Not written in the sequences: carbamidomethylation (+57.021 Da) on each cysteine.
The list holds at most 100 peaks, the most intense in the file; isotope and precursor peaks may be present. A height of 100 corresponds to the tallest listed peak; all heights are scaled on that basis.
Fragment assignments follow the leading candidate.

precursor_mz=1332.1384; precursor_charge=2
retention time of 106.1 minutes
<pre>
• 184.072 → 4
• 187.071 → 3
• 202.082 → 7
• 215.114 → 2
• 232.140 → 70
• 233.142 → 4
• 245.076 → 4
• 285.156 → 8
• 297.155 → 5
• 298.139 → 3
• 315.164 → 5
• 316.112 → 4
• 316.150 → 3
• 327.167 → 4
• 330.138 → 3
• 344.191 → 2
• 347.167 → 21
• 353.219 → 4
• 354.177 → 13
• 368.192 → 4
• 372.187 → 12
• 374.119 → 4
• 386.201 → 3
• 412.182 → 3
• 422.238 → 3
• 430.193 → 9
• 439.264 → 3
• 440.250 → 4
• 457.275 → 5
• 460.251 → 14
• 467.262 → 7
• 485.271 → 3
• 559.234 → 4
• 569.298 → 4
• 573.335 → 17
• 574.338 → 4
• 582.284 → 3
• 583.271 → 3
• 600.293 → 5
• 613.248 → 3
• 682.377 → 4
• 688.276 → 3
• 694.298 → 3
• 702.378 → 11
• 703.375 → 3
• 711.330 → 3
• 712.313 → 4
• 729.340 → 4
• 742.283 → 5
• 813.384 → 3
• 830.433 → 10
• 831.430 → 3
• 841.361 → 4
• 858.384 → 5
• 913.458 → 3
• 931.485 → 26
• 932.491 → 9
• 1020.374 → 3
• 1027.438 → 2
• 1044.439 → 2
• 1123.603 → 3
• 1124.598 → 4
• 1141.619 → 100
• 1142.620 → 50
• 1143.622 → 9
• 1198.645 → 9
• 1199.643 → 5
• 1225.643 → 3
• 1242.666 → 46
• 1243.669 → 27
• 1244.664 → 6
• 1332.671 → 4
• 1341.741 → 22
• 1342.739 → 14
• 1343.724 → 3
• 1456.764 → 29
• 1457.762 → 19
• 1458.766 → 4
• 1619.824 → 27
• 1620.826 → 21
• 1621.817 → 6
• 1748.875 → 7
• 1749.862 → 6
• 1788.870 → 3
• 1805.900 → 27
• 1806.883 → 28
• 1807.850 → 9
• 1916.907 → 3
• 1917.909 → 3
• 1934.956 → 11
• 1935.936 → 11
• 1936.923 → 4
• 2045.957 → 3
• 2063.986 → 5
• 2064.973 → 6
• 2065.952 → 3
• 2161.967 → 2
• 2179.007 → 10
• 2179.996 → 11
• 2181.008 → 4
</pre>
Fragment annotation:
232.140	y2
347.167	y3
460.251	y4
573.335	y5
702.378	y6
830.433	y7
931.485	y8
1141.619	y10
1242.666	y11
1341.741	y12
1456.764	y13
1619.824	y14
1748.875	y15
1805.900	y16
2063.986	y18
2179.007	y19
285.156	b3
372.187	b4
485.271	b5
600.293	b6
729.340	b7
858.384	b8
1044.439	b10
215.114	y2-17
330.138	y3-17
1123.603	y10-18
1124.598	y10-17
1225.643	y11-17
1788.870	y16-17
1916.907	y17-18
2045.957	y18-18
2161.967	y19-17
354.177	b4-18
467.262	b5-18
582.284	b6-18
583.271	b6-17
711.330	b7-18
712.313	b7-17
841.361	b8-17
344.191	a4
457.275	a5
184.072	int. NS-18
187.071	int. EG
202.082	int. NS
245.076	int. DE
297.155	int. NSL-18
298.139	int. SLD-18
315.164	int. NSL
316.112	int. EEG
316.150	int. SLD
374.119	int. DEE
430.193	int. NSLD
440.250	int. PITQ
682.377	int. PITQEI
233.142	y2 isotope
574.338	y5 isotope
703.375	y6 isotope
831.430	y7 isotope
932.491	y8 isotope
1142.620	y10 isotope
1143.622	y10 2nd isotope
1243.669	y11 isotope
1244.664	y11 2nd isotope
1342.739	y12 isotope
1457.762	y13 isotope
1458.766	y13 2nd isotope
1620.826	y14 isotope
1621.817	y14 2nd isotope
1917.909	y17-18 isotope
2064.973	y18 isotope
2179.996	y19 isotope
2181.008	y19 2nd isotope
Top hit: AVNSLDEEGEYDVTPITQEIIDGR
Confidence: confident
Other contenders: none
Modified residues: none
Explained intensity: 85%
Residues whose order the peaks leave open: A1-N3, P15-I16, G23-R24

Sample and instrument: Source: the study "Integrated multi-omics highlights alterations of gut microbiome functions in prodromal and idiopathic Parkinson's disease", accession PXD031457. Experimental condition: organism: human gut metagenome; material: feces. The digestion used trypsin. Instrument for these spectra: Q Exactive HF.